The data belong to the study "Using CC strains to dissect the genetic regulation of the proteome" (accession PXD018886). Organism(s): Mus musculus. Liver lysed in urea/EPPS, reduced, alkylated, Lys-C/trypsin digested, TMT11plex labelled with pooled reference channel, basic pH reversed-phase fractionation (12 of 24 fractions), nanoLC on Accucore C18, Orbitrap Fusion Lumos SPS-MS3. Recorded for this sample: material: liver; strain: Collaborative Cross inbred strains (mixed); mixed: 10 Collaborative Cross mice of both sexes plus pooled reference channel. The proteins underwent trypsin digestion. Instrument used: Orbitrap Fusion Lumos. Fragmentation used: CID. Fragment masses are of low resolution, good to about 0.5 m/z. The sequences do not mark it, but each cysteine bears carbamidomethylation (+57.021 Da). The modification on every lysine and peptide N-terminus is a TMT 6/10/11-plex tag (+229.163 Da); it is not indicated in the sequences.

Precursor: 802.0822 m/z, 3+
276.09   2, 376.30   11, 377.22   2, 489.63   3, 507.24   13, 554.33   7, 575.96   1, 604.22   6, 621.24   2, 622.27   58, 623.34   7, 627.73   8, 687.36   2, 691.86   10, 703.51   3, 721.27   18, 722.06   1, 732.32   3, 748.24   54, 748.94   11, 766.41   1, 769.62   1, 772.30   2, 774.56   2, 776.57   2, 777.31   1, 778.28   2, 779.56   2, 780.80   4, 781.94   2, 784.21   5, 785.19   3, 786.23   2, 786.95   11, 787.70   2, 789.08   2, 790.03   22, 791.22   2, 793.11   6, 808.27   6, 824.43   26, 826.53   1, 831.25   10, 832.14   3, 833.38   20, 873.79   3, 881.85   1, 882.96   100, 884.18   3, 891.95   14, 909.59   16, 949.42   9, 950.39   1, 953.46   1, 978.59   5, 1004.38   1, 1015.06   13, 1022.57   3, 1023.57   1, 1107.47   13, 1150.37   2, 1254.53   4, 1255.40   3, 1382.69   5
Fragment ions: 376.30 = y1 | 507.24 = y2 | 622.27 = y3 | 721.27 = y4 | 808.27 = y5 | 909.59 = y6 | 1022.57 = y7 | 732.32 = b4 | 831.25 = b5 | 978.59 = b6 | 1107.47 = b7 | 1254.53 = b8 | 627.73 = b8^2 | 1382.69 = b9 | 691.86 = b9^2 | 748.24 = b10^2 | 949.42 = b14^2 | 1015.06 = b15^2 | 790.03 = b11-H2O^2 | 833.38 = b12-H2O^2 | 882.96 = b13-H2O^2 | 891.95 = b13^2 or y13-H2O^2 | 377.22 = y1 isotope | 623.34 = y3 isotope | 832.14 = b5 isotope | 1023.57 = y7 isotope | 1255.40 = b8 isotope
Candidate: ENMQVFEFQLTSVDMK, probability 99%
Error: +1.2 ppm | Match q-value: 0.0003 | Neutral mass: 2403.225 Da | Residues whose order the peaks leave open: E1-Q4